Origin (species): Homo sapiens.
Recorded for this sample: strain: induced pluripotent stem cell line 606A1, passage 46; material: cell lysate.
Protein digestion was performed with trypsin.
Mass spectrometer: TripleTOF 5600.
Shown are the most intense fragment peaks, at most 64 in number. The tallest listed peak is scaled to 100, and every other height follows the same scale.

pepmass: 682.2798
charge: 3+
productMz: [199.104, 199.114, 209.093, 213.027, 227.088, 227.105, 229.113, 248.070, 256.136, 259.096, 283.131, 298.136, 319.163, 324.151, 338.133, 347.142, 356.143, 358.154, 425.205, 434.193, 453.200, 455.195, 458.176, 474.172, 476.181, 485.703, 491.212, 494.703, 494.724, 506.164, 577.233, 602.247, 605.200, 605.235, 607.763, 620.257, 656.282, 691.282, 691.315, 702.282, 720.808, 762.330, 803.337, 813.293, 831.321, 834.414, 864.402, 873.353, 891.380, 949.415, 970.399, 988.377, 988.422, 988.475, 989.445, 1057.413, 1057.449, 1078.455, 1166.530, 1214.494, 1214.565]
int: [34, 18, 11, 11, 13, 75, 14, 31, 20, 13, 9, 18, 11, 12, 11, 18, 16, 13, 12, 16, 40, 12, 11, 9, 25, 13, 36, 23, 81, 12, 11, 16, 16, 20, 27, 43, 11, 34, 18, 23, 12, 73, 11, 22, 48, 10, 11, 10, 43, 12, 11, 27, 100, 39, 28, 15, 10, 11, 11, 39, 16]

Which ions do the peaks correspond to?
319.16 y3 +GDK, 434.19 y4 +D, 491.21 y5 +G, 620.26 y6 +E, 691.28 y7 +A, 762.33 y8 +A, 891.38 y9 +E, 988.42 y10 +P, 494.72 y10(2+), 1214.49 y12 +PE, 607.76 y12(2+), 720.81 y14(2+) +PE, 248.07 b2 +SC(+57.02), 347.14 b3 +V, 476.18 b4 +E, 605.24 b5 +E, 702.28 b6 +P, 831.32 b7 +E, 1057.41 b9 +PE, 602.25 y6-H2O, 873.35 y9-H2O, 970.40 y10-H2O, 485.70 y10-H2O(2+), 458.18 b4-H2O, 813.29 b7-H2O, 577.23 a5, 209.09 internal EP-H2O, 227.11 internal EP, 259.10 internal EE, 453.20 internal EPEP

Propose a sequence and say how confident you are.
SC(+57.02)VEEPEPEPEAAEGDGDK - secure, 99%

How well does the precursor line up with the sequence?
The expected m/z is 682.2811, making the error -1.9 ppm.

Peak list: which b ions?
b2, b3, b4, b5, b6, b7 and b9.

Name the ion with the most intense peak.
The peak at m/z 988.422 belongs to y10, i.e. the last 10 residues (PEAAEGDGDK), charge 1+.